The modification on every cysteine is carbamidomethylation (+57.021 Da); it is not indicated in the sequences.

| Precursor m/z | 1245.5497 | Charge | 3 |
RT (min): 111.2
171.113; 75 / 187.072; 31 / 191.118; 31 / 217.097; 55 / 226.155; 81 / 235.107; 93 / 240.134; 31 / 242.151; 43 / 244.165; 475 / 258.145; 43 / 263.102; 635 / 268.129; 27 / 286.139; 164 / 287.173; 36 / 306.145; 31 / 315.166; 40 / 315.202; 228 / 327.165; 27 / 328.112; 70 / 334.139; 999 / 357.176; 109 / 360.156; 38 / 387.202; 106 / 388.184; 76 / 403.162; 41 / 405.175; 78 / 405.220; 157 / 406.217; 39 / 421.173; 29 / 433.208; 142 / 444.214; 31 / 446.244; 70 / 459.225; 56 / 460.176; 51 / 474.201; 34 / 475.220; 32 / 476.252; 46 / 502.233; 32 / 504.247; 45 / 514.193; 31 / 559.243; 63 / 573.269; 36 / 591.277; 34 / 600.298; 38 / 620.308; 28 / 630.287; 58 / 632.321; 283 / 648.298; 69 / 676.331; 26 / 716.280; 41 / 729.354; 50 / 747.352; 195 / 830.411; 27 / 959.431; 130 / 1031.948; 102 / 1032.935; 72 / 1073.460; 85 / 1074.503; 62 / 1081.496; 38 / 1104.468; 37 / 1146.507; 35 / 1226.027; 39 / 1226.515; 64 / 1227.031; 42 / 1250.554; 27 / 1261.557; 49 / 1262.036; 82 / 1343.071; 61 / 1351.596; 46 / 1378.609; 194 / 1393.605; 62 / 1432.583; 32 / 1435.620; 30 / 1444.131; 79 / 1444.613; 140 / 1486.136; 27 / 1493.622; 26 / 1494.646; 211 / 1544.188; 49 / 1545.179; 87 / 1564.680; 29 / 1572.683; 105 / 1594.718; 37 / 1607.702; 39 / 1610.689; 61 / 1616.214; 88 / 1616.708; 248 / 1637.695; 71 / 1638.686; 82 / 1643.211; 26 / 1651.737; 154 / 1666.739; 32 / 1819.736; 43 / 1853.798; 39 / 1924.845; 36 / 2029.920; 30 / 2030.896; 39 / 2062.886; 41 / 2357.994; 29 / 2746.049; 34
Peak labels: y(2) at 244.165 | y(3) at 315.202 | y(4) at 446.244 | y(5) at 632.321 | y(6) at 747.352 | y(8) at 959.431 | y(9) at 1073.460 | y(12) at 1378.609 | y(13) at 1493.622 | y(15) at 1637.695 | y(19) at 2062.886 | y(19)++ at 1031.948 | y(20)++ at 1081.496 | y(22)++ at 1226.027 | y(23)++ at 1261.557 | y(24)++ at 1343.071 | y(25)++ at 1393.605 | y(26)++ at 1444.131 | y(28)++ at 1544.188 | y(29)++ at 1572.683 | y(30)++ at 1616.214 | y(31)++ at 1651.737 | b(2) at 263.102 | b(3) at 334.139 | b(4) at 433.208 | b(5) at 504.247 | b(6) at 591.277 | b(7) at 648.298 | b(14) at 1444.613 | b(29)++ at 1494.646 | y(2)-H2O at 226.155 | y(26)-NH3++ at 1435.620 | y(30)-NH3++ at 1607.702 | y(31)-NH3++ at 1643.211 | b(6)-H2O at 573.269 | b(7)-H2O at 630.287 | b(8)-H2O at 729.354 | b(9)-H2O at 830.411 | b(29)-NH3++ at 1486.136 | a(2) at 235.107 | a(3) at 306.145 | a(5) at 476.252 | a(7) at 620.308 | int(AV) at 171.113 | int(DA) at 187.072 | int(VAS-H2O) at 240.134 | int(AVA) at 242.151 | int(VAS) at 258.145 | int(DAV) at 286.139 | int(VASG) at 315.166 | int(PDD) at 328.112 | int(DAVA) at 357.176 | int(DGTF) at 421.173 | int(FNPD) at 474.201 | int(PDDW) at 514.193 | y(30)++ M+1 at 1616.708 | y(15) M+1 at 1638.686
Top hit: FDAVASGVTTTYACEVPRGDGSDGTFNPDDWMAPK
Confidence in the match: firm, 99%
Lower-ranked matches: none in contention
Modified residues: only the fixed ones
Theoretical neutral mass: 3733.6301 Da
Precursor error: -0.8 ppm
Protein's organism: Ruegeria pomeroyi
Observed mass: 3733.627 Da

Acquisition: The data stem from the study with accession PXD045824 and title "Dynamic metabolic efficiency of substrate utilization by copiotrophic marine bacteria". Species listed for the study: Alteromonas macleodii and Ruegeria pomeroyi DSS-3. Recorded for this sample: strain: DSS-3; material: cells; medium: acetate. Peptides were generated by digestion with trypsin. Data were collected on Orbitrap Fusion.